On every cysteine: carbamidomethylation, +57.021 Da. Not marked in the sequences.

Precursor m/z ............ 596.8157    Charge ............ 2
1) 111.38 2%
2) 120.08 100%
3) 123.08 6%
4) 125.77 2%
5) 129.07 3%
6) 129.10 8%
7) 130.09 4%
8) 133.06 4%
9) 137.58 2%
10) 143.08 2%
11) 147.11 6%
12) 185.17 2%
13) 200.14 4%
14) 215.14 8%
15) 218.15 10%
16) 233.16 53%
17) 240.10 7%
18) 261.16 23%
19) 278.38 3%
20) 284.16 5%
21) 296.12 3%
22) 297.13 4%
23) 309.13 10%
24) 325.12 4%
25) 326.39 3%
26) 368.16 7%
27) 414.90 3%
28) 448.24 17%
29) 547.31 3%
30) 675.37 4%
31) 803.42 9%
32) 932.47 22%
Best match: FLEQQVTEAK, 0.99
Modified residues: none | Calculated monoisotopic mass: 1191.6136 Da | Backbone bonds with an ion: 7 of 9 | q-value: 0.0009 | Observed mass: 1191.617 Da | Order not shown by the fragments: F1-L2, T7-E8
Peak assignments: 120.08 Imm-F | 129.10 y1-H2O | 130.09 y1-NH3 | 147.11 y1 | 200.14 y2-H2O | 218.15 y2 | 233.16 a2 | 261.16 b2 | 448.24 y4 | 547.31 y5 | 675.37 y6 | 803.42 y7 | 932.47 y8

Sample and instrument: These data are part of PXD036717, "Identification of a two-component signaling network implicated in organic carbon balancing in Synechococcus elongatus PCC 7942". Species: Synechococcus elongatus PCC 7942 = FACHB-805. APEX2 proximity labeling with biotin phenol and H2O2, streptavidin enrichment, SDS-PAGE, in-gel trypsin digestion; nanoLC C18 with Easy-nLC 1000, Q Exactive, top-15 DDA with HCD. Sample details: strain: PCC 7942; material: cells; genotype: sucrose export strain (CscB-SPS); extract: streptavidin-enriched biotinylated proteins; comparison: ManS-APEX2 bait versus parent strain without fusion. The peptides come from proteins digested with trypsin. Source instrument: Q Exactive. Multiply charged fragments may be listed at their singly charged m/z, since the data were charge-deconvoluted.